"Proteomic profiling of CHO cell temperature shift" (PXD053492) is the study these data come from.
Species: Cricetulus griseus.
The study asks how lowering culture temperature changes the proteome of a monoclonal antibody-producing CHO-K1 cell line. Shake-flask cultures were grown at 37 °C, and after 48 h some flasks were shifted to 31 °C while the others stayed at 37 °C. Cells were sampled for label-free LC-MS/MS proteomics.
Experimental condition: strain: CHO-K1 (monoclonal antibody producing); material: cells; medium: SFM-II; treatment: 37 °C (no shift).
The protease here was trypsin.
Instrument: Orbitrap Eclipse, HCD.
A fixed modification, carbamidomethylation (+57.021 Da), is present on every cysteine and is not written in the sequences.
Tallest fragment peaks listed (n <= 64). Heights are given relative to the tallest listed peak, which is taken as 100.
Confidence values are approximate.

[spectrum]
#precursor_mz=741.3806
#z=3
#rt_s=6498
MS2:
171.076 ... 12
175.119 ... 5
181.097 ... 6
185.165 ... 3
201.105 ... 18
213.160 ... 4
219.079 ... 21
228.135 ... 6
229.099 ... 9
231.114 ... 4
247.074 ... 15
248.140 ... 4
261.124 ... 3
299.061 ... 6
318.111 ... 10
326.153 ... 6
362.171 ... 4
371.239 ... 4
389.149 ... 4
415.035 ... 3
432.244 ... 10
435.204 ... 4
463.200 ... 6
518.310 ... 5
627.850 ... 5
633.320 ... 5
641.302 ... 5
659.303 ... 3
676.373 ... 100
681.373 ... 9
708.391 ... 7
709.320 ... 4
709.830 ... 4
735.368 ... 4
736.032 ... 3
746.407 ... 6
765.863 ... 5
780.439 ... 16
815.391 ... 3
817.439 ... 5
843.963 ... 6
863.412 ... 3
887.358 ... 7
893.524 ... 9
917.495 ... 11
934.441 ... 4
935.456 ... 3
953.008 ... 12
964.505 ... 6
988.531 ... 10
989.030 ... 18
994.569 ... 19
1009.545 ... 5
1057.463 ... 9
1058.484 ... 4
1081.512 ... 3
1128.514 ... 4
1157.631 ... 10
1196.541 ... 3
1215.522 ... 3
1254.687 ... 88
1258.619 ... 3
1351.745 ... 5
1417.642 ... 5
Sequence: DMAAFNERPIIFALSNPTSK (90%)
PTMs: none; Elemental formula: C99H156N26O30S; Precursor mass error: -0.1 ppm; Share of listed intensity explained: 25%; Cleavages seen: 9 of 19; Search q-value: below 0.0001; Measured neutral mass: 2221.120 Da
Identified fragments:
mz,ion
219.08,a2
989.03,y18(2+)+i
247.07,b2
953.01,y17(2+)
917.50,y16(2+)
318.11,b3
988.53,y18(2+)
432.24,y4
843.96,y15(2+)
746.41,y7
964.51,y9
633.32,y6
817.44,y8
1128.51,b10-NH3
735.37,prec-H2O(3+)
389.15,b4
1258.62,b11
935.46,b17-H2O(2+)
Further peaks fit a co-eluting peptide: MPPYTIVYFPVR/2 at m/z 741.89, with y1 175.12, b2 229.10, b3 326.15, y3 371.24, y4 518.31, y5 681.37, y6 780.44, y7 893.52, y8 994.57, y9 1157.63, y10 1254.69, y11 1351.75